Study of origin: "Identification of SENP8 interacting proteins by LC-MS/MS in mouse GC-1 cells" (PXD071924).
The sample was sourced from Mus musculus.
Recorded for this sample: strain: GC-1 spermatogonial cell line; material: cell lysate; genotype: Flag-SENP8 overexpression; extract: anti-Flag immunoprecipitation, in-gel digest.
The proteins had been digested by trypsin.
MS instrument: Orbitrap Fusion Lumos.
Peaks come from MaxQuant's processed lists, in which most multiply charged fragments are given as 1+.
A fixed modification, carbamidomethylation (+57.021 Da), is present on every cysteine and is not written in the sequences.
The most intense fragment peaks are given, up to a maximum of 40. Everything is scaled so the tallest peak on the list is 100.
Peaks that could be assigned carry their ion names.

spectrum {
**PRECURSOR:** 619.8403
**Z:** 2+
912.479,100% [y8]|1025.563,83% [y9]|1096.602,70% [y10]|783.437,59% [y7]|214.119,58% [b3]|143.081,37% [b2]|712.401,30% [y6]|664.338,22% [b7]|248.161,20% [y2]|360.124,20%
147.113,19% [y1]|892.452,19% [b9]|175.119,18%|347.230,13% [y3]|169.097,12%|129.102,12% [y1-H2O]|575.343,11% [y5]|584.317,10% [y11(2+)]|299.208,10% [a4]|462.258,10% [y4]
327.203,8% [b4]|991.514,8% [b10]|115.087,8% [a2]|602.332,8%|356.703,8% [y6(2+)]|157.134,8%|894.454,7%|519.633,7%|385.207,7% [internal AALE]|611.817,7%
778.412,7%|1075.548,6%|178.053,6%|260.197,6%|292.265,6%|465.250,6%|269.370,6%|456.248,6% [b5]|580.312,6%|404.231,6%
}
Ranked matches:
1. AAALEAHLDVTK 99%
Formula: C54H91N15O18 | Error: -0.5 ppm | Share of listed intensity explained: 82% | Species: Mus musculus | Neutral mass: 1237.666 Da | Residues whose order the peaks leave open: none